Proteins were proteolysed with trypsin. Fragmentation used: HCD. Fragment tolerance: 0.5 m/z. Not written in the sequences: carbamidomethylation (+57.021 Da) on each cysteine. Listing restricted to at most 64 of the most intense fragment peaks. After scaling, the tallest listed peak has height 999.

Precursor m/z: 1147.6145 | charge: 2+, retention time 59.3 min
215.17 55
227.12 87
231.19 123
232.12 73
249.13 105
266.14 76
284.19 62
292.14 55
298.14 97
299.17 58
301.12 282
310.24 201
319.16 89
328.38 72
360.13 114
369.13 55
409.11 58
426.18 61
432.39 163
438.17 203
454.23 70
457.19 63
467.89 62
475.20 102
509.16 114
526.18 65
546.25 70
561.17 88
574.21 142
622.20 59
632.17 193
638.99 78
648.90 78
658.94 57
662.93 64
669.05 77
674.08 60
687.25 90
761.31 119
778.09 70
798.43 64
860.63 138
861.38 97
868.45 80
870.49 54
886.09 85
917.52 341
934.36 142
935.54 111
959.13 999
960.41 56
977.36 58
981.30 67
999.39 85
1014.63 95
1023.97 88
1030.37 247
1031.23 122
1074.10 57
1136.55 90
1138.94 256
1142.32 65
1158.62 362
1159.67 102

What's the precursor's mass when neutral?
2293.214 Da, the result of (m/z minus 1.00728) times 2.

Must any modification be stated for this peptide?
None to report.

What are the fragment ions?
215.17 -> y2-NH3+ | 231.19 -> b2-H2O+ | 249.13 -> b2+ | 301.12 -> y3-H2O+ | 319.16 -> y3+ | 360.13 -> b3-H2O+ | 432.39 -> y4+ | 457.19 -> b4-H2O+ | 475.20 -> b4+ | 546.25 -> a5+ | 561.17 -> y5+ | 574.21 -> b5+ | 632.17 -> y6+ | 687.25 -> b6+ | 761.31 -> y7+ | 798.43 -> b7-NH3+ | 860.63 -> y8+ | 868.45 -> b8-H2O+ | 917.52 -> y9+ | 959.13 -> y18++ | 999.39 -> b9+ | 1030.37 -> y10+ | 1031.23 -> y10+ 13C | 1074.10 -> y20++ | 1136.55 -> b10+ | 1138.94 -> precursor-H2O++ | 1158.62 -> y11+ | 1159.67 -> y11+ 13C

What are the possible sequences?
FTEPVIQALHQLGVEAELSGR
Confidence: 0.99

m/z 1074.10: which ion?
The peak at m/z 1074.10 belongs to y20++, i.e. the last 20 residues (TEPVIQALHQLGVEAELSGR), charge 2+.